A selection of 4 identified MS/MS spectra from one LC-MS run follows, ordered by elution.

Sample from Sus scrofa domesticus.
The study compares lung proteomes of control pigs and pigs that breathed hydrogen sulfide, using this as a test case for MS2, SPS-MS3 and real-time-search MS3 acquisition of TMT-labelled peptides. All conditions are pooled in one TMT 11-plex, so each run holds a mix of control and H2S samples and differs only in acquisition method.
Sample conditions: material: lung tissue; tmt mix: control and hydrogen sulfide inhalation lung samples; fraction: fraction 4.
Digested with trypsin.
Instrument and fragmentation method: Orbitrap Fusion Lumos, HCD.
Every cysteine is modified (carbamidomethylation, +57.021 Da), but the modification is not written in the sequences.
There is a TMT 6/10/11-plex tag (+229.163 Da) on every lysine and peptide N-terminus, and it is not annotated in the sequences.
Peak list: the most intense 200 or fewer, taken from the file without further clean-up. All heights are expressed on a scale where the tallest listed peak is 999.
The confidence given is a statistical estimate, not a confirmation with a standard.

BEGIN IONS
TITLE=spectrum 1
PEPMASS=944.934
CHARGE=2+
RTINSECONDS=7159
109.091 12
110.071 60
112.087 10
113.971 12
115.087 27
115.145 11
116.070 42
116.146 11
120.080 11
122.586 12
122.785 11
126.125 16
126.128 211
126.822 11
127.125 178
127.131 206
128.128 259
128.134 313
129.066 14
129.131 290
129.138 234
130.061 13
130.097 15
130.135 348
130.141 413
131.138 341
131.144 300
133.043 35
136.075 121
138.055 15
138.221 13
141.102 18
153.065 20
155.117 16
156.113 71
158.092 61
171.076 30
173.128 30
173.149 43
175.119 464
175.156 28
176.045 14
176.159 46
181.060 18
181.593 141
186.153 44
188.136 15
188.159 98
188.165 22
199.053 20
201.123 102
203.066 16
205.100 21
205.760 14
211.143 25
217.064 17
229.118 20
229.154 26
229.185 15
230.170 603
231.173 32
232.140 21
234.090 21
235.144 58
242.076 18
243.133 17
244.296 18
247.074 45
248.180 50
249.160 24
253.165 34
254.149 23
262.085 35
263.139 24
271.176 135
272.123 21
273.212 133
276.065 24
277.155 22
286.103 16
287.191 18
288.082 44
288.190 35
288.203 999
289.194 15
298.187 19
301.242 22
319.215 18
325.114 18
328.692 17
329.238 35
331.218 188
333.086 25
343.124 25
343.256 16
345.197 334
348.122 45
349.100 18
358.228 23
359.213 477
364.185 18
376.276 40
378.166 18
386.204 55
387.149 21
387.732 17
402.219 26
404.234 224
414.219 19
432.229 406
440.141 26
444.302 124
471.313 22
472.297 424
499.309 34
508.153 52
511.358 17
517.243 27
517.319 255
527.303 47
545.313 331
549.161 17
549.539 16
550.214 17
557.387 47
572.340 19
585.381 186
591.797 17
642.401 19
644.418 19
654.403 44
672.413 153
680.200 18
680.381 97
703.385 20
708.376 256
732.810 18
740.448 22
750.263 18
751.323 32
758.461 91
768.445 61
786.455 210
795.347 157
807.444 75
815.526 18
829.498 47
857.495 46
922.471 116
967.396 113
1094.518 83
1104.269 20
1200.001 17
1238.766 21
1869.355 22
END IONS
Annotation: y2 288.203, tag ion 230.170, y1 175.119, reporter 130.141, b2 432.229, reporter 130.135, reporter 131.138, b1 345.197, b3 545.313, reporter 128.134, reporter 131.144, reporter 129.131, reporter 128.128, b4 708.376, a3 517.319, reporter 129.138, a2 404.234, reporter 126.128, reporter 127.131, reporter 127.125, y6 795.347, y2-NH3 271.176, immonium Y 136.075, b6 922.471, y8 967.396, internal-SL 201.123, a4 680.381, b8 1094.518, b5 807.444, y1-NH3 158.092, internal-YV-CO 235.144, y3-NH3 386.204, internal-DCTM 508.153, b3-H2O 527.303, internal-MD 247.074, internal-TMD 348.122, internal-DGD 288.082, internal-CT 262.085, immonium C(cam) 133.043, tag ion M+1 231.173, internal-SL-CO 173.128, y4-NH3 517.243, internal-GDC 333.086, internal-DC 276.065, internal-LY-CO 249.160, internal-YV 263.139, internal-LY 277.155, internal-CT-CO 234.090, internal-VDG 272.123, internal-VDGD 387.149, internal-DI 229.118, b2-H2O 414.219, internal-SLY 364.185, internal-YVD 378.166, reporter 126.125, immonium R-NH3 112.087
Top candidate: DSLYVDGDCTMDIR
Assignment confidence: very strong
Next best: none close
Calculated monoisotopic mass: 1887.8546 Da | Share of listed intensity explained: 67% | Bonds covered: 9 of 13 | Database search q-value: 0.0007

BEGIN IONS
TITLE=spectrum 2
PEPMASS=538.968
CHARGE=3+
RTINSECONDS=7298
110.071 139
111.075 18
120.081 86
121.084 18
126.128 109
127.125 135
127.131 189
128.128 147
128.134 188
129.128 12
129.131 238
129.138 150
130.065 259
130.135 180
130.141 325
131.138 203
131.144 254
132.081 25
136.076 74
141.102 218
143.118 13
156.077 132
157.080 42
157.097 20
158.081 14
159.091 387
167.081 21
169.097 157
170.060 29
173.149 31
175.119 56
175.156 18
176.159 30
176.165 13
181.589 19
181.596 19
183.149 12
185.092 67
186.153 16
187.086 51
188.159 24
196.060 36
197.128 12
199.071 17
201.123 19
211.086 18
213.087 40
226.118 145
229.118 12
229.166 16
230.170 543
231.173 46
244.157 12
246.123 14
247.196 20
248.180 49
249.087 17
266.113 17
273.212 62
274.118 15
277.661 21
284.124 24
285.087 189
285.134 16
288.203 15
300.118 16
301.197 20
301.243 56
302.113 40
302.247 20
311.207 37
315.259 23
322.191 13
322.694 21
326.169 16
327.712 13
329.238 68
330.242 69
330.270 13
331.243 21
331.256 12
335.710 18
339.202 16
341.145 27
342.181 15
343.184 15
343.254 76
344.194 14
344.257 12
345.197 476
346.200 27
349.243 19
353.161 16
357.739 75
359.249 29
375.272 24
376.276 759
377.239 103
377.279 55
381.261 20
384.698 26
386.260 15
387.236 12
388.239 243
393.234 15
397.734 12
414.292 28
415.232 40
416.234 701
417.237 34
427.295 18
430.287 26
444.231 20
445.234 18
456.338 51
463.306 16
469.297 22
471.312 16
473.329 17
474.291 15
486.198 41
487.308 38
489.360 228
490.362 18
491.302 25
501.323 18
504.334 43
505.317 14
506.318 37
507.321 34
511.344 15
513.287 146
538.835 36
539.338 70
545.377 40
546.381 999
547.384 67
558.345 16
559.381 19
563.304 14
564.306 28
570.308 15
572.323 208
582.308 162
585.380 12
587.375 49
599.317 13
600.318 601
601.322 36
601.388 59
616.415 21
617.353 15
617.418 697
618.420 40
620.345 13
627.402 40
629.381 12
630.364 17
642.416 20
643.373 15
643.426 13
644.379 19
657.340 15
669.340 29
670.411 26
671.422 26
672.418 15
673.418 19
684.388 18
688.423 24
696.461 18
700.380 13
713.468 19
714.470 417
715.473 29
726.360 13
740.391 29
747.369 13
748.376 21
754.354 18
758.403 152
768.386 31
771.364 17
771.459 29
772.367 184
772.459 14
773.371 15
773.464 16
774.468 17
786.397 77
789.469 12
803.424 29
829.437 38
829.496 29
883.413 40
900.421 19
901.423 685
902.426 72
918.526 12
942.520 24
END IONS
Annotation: y3 546.381, y1 376.276, b2 416.234, y4 617.418, b6 901.423, b4 600.318, tag ion 230.170, b1 345.197, y5 714.470, immonium W 159.091, reporter 130.141, reporter 131.144, a2 388.239, reporter 129.131, y2 489.360, internal-AP-CO 141.102, a4 572.323, reporter 131.138, reporter 127.131, reporter 128.134, reporter 130.135, b4-H2O 582.308, internal-AP 169.097, a5 758.403, reporter 129.138, reporter 128.128, b3 513.287, internal-PAG 226.118, reporter 127.125, reporter 126.128, b5 786.397, y5²⁺ 357.739, b6 M+1 902.426, internal-PS 185.092, y3 M+1 547.384, y1 M+1 377.279, tag ion M+1 231.173, internal-PSWD 486.198, internal-DP 213.087, internal-WD 302.113, b6-H2O 883.413, y4 M+1 618.420, b4 M+1 601.322, b2 M+1 417.237, b5-H2O 768.386, y6 829.496, y1-NH3 359.249, y5 M+1 715.473, internal-DPAG 341.145, b1 M+1 346.200, internal-DPA 284.124, internal-PS-H2O 167.081, internal-PS-CO 157.097, y2 M+1 490.362, internal-PAGL 339.202, internal-SW 274.118, internal-SW-CO 246.123, reporter 129.128
Top candidate: DAPSWDPAGLK
Assignment confidence: very strong
Next best: none close
Calculated monoisotopic mass: 1613.8819 Da | Share of listed intensity explained: 72% | Bonds covered: 10 of 10 | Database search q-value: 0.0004

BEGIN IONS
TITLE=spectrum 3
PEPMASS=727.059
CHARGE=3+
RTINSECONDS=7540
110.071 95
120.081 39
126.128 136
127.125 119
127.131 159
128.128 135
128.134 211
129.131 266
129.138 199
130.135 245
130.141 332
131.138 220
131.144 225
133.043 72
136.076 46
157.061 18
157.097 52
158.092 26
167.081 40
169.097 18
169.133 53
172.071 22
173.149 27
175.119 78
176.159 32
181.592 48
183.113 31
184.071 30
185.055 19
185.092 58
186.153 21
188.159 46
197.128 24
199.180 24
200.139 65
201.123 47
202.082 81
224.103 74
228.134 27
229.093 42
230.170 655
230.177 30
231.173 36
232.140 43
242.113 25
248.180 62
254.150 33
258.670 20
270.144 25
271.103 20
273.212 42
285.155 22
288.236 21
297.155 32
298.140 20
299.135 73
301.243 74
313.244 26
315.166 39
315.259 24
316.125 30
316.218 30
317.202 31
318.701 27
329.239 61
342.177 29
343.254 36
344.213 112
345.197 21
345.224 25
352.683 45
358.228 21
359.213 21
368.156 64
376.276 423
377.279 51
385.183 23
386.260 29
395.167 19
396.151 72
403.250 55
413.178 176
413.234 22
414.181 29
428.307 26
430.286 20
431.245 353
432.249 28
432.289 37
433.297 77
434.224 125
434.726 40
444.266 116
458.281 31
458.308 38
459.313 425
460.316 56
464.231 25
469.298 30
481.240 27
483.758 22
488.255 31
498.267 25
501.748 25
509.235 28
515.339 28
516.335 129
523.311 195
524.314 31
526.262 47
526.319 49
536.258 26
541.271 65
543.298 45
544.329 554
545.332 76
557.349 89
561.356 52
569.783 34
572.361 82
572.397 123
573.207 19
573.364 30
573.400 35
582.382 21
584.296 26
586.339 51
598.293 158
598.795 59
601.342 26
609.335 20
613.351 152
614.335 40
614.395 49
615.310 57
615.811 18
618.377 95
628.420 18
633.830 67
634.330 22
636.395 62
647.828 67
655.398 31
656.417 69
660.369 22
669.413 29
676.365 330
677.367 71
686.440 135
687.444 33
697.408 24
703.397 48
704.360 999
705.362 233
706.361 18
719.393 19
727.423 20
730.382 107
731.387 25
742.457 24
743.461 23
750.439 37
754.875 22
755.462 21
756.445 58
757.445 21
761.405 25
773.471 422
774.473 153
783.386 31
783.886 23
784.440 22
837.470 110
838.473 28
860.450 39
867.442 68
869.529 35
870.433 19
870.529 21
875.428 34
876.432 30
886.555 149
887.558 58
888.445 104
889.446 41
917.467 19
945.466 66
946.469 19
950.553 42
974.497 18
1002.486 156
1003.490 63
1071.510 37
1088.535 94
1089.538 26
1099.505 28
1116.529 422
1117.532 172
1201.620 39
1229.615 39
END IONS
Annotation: b4 704.360, tag ion 230.170, b3 544.329, y2-CH4SO 459.313, y1 376.276, y5-CH4SO 773.471, b9 1116.529, b2 431.245, reporter 130.141, a4 676.365, reporter 129.131, reporter 130.135, b4 M+1 705.362, reporter 131.144, reporter 131.138, reporter 128.134, reporter 129.138, y2 523.311, internal-PSGGN 413.178, b9 M+1 1117.532, reporter 127.131, b8 1002.486, y5-CH4SO M+1 774.473, y6-CH4SO 886.555, reporter 126.128, y4-CH4SO 686.440, reporter 128.128, a3 516.335, y3-CH4SO 572.397, reporter 127.125, b1 344.213, y5 837.470, b6 888.445, a9 1088.535, internal-SGG 202.082, b3 M+1 545.332, internal-PSG-H2O 224.103, internal-PSGG 299.135, immonium C(cam) 133.043, a4 M+1 677.367, b7 945.466, b8 M+1 1003.490, y3 636.395, y6-CH4SO M+1 887.558, y2-CH4SO M+1 460.316, a2 403.250, y1 M+1 377.279, b3-H2O 526.319, internal-PSGGNI 526.262, y6 950.553, internal-GGN 229.093, b6 M+1 889.446, internal-ISN 315.166, a6 860.450, a10 1201.620, b10 1229.615, y4 750.439, tag ion M+1 231.173, y3-CH4SO M+1 573.400, y4-CH4SO M+1 687.444, internal-ISN-H2O 297.155, y2 M+1 524.314, internal-SGGN 316.125, internal-SGG-H2O 184.071, a1 316.218, internal-PSGGN M+1 414.181, internal-GGNI 342.177, b9-NH3 1099.505, b2 M+1 432.249, y5 M+1 838.473, y3²⁺ 318.701, a9 M+1 1089.538, internal-PSG 242.113, internal-GNI 285.155, b2-H2O 413.234, y9-NH3²⁺ 609.335, b6-H2O 870.433, b7 M+1 946.469, a7 917.467, b4 M+2 706.361, a8 974.497
Top candidate: NSLCPSGGNIISNLM[Oxidation]K
Assignment confidence: very strong
Next best: none close
Calculated monoisotopic mass: 2178.1543 Da | Share of listed intensity explained: 69% | Bonds covered: 14 of 15 | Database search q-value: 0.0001 | Source protein: Tetraspanin (CD81, A0A0B8RTU9) | Residues: 172-187

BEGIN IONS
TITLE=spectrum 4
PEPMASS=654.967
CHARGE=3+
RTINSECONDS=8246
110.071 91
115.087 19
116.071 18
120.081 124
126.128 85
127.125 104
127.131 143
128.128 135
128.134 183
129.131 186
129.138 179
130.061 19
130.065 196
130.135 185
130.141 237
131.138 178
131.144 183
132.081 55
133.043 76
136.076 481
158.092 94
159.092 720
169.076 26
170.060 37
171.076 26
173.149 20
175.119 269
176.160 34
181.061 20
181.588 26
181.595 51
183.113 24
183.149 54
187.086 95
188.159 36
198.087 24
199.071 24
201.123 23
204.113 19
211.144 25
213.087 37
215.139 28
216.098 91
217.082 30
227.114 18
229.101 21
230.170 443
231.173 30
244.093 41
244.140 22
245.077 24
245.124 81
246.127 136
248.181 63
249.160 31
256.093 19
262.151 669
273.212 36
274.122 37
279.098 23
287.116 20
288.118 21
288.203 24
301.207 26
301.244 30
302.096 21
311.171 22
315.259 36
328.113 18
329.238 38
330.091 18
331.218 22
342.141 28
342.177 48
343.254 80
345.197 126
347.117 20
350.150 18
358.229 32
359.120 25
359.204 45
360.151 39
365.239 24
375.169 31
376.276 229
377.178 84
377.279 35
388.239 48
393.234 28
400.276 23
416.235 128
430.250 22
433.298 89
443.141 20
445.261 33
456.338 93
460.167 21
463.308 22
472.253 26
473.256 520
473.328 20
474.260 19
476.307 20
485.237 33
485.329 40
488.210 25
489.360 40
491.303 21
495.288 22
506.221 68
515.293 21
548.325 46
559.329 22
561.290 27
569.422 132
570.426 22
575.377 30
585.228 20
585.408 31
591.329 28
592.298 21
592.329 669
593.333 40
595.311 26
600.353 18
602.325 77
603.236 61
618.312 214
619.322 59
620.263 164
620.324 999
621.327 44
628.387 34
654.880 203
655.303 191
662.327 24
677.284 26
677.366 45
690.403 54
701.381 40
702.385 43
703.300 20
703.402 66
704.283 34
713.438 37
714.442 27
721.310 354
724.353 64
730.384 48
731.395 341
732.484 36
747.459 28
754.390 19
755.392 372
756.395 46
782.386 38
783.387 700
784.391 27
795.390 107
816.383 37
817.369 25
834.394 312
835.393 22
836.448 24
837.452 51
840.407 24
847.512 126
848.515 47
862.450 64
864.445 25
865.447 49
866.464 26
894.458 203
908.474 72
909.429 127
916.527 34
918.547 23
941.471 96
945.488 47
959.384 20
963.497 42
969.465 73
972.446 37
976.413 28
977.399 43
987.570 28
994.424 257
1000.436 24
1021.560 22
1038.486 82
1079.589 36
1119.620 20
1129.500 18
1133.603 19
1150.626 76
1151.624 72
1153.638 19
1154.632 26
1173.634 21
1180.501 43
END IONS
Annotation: b4 620.324, immonium W 159.092, b5 783.387, y2 262.151, a4 592.329, b3 473.256, immonium Y 136.076, tag ion 230.170, a5 755.392, y6 721.310, y7 834.394, y1 175.119, y8 994.424, reporter 130.141, reporter 129.131, reporter 130.135, reporter 128.134, reporter 131.144, reporter 129.138, reporter 131.138, y5 620.263, reporter 127.131, internal-CL-CO 246.127, reporter 128.128, b2 416.235, b1 345.197, immonium F 120.081, reporter 127.125, a6 941.471, y1-NH3 158.092, internal-TN 216.098, reporter 126.128, y3 377.178, y2-NH3 245.124, immonium C(cam) 133.043, b6 969.465, y4 506.221, y5-NH3 603.236, a2 388.239, a5 M+1 756.395, b4 M+1 621.327, y9 1180.501, y8-NH3 977.399, internal-NE 244.093, a4 M+1 593.333, y3-NH3 360.151, internal-CL 274.122, y7-H2O 816.383, y6-NH3 704.283, a3 445.261, internal-CLT 375.169, internal-ED-CO 217.082, tag ion M+1 231.173, internal-LT 215.139, y8-H2O 976.413, b5 M+1 784.391, internal-NED 359.120, y7-NH3 817.369, y4-H2O 488.210, internal-TN-H2O 198.087, internal-ED 245.077, y2-H2O 244.140, y7 M+1 835.393, internal-TNED 460.167, y6-H2O 703.300, internal-WC 347.117, b3 M+1 474.260, b7 1129.500, internal-YW 350.150
Top candidate: DAGFYWCLTNEDSR
Assignment confidence: very strong
Next best: none close
Calculated monoisotopic mass: 1961.8781 Da | Share of listed intensity explained: 63% | Bonds covered: 13 of 13 | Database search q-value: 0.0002